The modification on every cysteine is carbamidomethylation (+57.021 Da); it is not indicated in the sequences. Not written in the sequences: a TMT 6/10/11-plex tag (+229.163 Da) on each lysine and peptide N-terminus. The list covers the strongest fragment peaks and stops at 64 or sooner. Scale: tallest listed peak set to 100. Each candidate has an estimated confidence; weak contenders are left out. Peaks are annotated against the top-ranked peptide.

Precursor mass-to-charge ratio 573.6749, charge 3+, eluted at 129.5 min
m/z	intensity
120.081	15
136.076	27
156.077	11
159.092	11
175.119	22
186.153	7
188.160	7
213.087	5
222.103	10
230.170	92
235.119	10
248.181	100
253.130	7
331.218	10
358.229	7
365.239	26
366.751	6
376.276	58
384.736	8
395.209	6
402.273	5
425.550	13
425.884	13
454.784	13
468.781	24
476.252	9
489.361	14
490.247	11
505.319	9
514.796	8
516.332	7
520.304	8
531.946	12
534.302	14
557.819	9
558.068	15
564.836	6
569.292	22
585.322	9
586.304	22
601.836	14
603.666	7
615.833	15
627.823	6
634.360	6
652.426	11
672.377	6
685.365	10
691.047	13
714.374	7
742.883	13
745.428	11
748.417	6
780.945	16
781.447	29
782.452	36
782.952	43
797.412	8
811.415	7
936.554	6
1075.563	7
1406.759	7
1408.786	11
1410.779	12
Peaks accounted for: 376.276 y1 +K, 489.361 y2 +L, 652.426 y3 +Y, 1075.563 y6 +YEM, 936.554 b4, 468.781 b4²⁺, 534.302 b5²⁺ +M, 615.833 b6²⁺ +Y, 672.377 b7²⁺ +L, 136.076 Y immonium, 230.170 tag ion
ID: GKYEMYLK
ID confidence: 99%
Modifications: only the fixed ones
Chemical formula: C72[13C]12H134N13[15N]3O19S
Precursor error: -1.0 ppm
Intensity explained: 27%
Bond coverage: 5 of 7
Protein: Inter-alpha-trypsin inhibitor heavy chain H3 (ITIH3, Q06033)
Protein positions: 165-172
Protein's organism: Homo sapiens
Measured neutral mass: 1718.003 Da
Order taken from the database: G1-K2, Y3-E4

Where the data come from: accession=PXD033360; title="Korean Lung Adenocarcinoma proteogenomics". Organism(s): Homo sapiens. Experimental condition: material: lung tissue; clinical group: never-smoker lung adenocarcinoma without EGFR or ALK alteration; extract: tryptic peptides, high-pH reversed-phase fraction, global proteome; fraction: 20. Digest: trypsin. Instrument = Q Exactive; fragmentation = HCD.